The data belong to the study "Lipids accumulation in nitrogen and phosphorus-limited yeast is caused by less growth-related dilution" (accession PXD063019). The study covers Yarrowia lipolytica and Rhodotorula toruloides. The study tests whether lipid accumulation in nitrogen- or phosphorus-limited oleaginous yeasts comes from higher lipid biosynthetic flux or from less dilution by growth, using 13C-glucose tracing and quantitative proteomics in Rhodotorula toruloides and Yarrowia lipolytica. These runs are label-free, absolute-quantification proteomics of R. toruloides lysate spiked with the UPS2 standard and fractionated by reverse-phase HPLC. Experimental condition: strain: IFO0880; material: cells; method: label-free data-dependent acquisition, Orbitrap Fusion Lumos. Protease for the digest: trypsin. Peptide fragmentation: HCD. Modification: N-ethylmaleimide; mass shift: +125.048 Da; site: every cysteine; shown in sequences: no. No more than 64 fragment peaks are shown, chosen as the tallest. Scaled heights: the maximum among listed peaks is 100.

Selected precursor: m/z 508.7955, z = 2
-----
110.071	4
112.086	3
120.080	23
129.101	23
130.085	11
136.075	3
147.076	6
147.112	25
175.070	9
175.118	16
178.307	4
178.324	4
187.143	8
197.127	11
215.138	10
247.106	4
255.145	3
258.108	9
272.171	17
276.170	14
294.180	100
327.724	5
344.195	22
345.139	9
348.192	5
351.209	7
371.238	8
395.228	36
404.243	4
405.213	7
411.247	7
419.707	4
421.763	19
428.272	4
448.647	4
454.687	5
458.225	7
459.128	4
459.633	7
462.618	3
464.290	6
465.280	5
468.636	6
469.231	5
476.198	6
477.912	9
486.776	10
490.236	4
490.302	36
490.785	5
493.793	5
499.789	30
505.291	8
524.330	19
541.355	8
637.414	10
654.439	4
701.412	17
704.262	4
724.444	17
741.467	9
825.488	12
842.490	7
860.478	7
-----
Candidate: SSTSILRPR
Match confidence: 0.99
Mods: none | Precursor error: -1.0 ppm | Intensity explained: 33% | Backbone bonds with an ion: 8 of 8 | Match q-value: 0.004 | Stretches of unproven order: none
Peak identities:
y1+: 175.118
y2+: 272.171
y3+: 428.272
y4+: 541.355
y5+: 654.439
y5++: 327.724
y6+: 741.467
y6++: 371.238
y7++: 421.763
y8++: 465.280
b2+: 175.070
y2-NH3+: 255.145
y3-NH3+: 411.247
y4-NH3+: 524.330
y5-NH3+: 637.414
y6-NH3+: 724.444
y7-NH3+: 825.488
b3-H2O+: 258.108
b4-H2O+: 345.139
b5-H2O+: 458.225
a2+: 147.076
p-H2O++: 499.789
R-NH3 immonium: 112.086